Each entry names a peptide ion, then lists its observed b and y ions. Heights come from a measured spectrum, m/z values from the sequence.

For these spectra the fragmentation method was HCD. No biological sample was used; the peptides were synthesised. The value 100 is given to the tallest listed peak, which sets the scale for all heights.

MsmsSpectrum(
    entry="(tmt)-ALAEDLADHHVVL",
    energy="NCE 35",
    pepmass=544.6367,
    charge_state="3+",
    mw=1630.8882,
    Mz=[132.102, 231.170, 301.207, 395.714, 414.291, 452.256, 467.298, 485.328, 583.306, 604.357, 614.371, 651.836, 701.370, 719.383, 729.398, 750.904, 790.421, 842.482, 913.519, 1028.546, 1147.574, 1165.605],
    y=[14, 20, 10, 1, 30, 1, 5, 45, 58, 5, 26, 100, 24, 3, 94, 3, 6, 8, 5, 29, 3, 16],
    ann=["y_1", "y_2", "b_1", "y_7^2", "b_2", "y_8^2", "y_4", "b_3", "b_9^2", "y_5", "b_4", "b_10^2", "b_11^2", "y_6", "b_5", "b_12^2", "y_7", "b_6", "b_7", "b_8", "y_10", "b_9"]
)

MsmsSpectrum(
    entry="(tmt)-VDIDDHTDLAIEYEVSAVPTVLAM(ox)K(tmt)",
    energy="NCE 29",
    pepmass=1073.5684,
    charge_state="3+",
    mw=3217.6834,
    Mz=[329.239, 376.276, 444.266, 462.735, 502.804, 513.259, 523.311, 570.772, 594.348, 627.314, 662.833, 672.377, 707.432, 719.375, 783.896, 787.404, 806.501, 865.428, 907.548, 924.462, 929.949, 979.483, 1004.601, 1022.999, 1025.510, 1058.518, 1103.670, 1108.052, 1140.537, 1174.707, 1253.621, 1261.739, 1324.658, 1360.807, 1437.742, 1489.850, 1566.785, 1652.913, 1781.956],
    y=[2, 9, 4, 2, 6, 3, 6, 33, 9, 38, 80, 6, 11, 29, 65, 9, 3, 26, 2, 5, 63, 27, 100, 11, 2, 4, 16, 3, 9, 9, 9, 14, 11, 5, 8, 3, 4, 2, 2],
    ann=["b_1", "y_1", "b_2", "b_6^2", "y_7^2", "b_7^2", "y_2", "b_8^2", "y_3", "b_9^2", "b_10^2", "b_4", "y_4", "b_11^2", "b_12^2", "b_5", "y_5", "b_13^2", "y_6", "b_6", "b_14^2", "b_15^2", "y_7", "b_16^2", "b_7", "b_17^2", "y_8", "b_18^2", "b_8", "y_9", "b_9", "y_10", "b_10", "y_11", "b_11", "y_12", "b_12", "y_13", "y_14"]
)

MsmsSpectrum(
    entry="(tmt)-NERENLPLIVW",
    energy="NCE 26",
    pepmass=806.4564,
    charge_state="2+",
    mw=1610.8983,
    Mz=[205.097, 304.166, 493.267, 541.793, 598.335, 627.386, 654.877, 704.411, 985.526, 1139.657, 1195.663, 1308.747, 1407.816],
    y=[9, 10, 2, 4, 26, 5, 95, 100, 10, 2, 9, 17, 5],
    ann=["y_1", "y_2", "b_6^2", "b_7^2", "b_8^2", "y_5", "b_9^2", "b_10^2", "b_6", "y_9", "b_8", "b_9", "b_10"]
)